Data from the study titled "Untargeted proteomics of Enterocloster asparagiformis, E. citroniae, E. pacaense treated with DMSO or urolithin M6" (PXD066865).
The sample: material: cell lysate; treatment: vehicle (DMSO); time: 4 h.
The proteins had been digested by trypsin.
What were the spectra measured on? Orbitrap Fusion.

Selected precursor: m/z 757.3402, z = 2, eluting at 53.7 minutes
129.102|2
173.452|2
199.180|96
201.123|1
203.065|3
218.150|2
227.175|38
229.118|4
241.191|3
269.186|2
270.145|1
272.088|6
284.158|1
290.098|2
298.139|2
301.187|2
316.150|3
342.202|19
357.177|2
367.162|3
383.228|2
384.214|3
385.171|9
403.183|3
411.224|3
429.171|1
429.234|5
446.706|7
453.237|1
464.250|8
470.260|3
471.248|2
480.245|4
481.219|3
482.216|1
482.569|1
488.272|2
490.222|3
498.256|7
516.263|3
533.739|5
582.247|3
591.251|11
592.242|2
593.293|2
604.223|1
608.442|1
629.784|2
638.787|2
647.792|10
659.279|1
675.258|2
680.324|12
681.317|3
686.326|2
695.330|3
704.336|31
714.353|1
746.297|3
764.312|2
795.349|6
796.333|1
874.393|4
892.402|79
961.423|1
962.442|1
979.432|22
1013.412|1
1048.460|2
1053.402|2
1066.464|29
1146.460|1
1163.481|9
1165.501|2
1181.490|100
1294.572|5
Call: no peptide assigned
Neutral mass: 1512.666 Da